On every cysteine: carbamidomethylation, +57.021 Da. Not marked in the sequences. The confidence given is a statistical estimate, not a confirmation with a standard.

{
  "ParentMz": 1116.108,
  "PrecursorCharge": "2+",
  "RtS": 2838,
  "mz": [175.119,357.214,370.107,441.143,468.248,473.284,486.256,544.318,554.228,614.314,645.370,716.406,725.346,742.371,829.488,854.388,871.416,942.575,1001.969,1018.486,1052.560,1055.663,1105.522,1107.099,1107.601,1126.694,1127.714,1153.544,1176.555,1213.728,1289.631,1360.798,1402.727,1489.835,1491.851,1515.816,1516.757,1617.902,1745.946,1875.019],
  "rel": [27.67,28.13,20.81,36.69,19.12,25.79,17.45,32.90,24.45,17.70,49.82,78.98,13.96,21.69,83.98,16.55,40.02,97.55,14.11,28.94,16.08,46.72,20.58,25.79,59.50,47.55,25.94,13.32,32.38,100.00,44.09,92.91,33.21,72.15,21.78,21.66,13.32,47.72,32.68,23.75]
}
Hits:
1) KLDEQQEFSAIILATAGLQR (prob. 0.99)
Chemical formula: C98H163N27O32
Calculated monoisotopic mass: 2230.1957 Da
Matched intensity: 87%
Bond coverage: 15 of 19
Source protein: Porphobilinogen deaminase (HMBS, P08397)
Protein positions: 176-195
Neutral mass: 2230.201 Da
Order taken from the database: K1-D3, G17-Q19
Annotation: y1 +R at 175.119, y4 +GLQ at 473.284, y5 +A at 544.318, y6 +T at 645.370, y7 +A at 716.406, y8 +L at 829.488, y9 +I at 942.575, y10 +I at 1055.663, y11 +A at 1126.694, y12 +S at 1213.728, y13 +F at 1360.798, y14 +E at 1489.835, y15 +Q at 1617.902, y16 +Q at 1745.946, y17 +E at 1875.019, b3 +KLD at 357.214, b4 +E at 486.256, b5 +Q at 614.314, b6 +Q at 742.371, b7 +E at 871.416, b8 +F at 1018.486, b9 +S at 1105.522, b10 +A at 1176.555, b11 +I at 1289.631, b12 +I at 1402.727, b13 +L at 1515.816, b4-H2O at 468.248, b6-NH3 at 725.346, b7-NH3 at 854.388, p-H2O^2 at 1107.099, p-NH3^2 at 1107.601

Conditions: The sample was taken from Homo sapiens. Sample details: run type: fraction series; strain: Hep3B; material: cells; health: hepatocellular carcinoma; method: Q Exactive, data-dependent LC-MS/MS; fraction: fraction 14. The experiment used HCD for fragmentation.